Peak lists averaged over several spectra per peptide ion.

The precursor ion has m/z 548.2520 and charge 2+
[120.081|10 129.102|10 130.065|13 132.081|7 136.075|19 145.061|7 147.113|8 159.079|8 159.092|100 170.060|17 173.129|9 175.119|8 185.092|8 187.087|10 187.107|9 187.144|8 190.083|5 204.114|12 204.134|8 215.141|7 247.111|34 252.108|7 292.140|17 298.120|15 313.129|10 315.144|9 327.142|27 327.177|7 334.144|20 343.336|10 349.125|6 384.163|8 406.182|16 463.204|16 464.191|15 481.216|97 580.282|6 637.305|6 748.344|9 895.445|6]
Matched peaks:
| m/z | ion |
|---|---|
| 145.061 | b2 |
| 159.092 | immonium W |
| 190.083 | y2 |
| 252.108 | int. HN |
| 292.140 | int. PGH |
| 313.129 | b3-H2O |
| 315.144 | int. WQ |
| 327.142 | y3 |
| 384.163 | y4 |
| 406.182 | int. PGHN |
| 464.191 | y5-NH3 |
| 481.216 | y5 |
| 580.282 | y6 |
| 637.305 | y7 |
| 748.344 | y8-NH3 |
Suggested sequence: GSWQGVPGHNG
Est. probability: 0.99
Competing matches: none in contention
Formula: C47H66N16O15 | Cleavages seen: 7 of 10 | Protein's organism: Homo sapiens

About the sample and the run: Sample: Homo sapiens. Tandem mass spectra were obtained by HCD.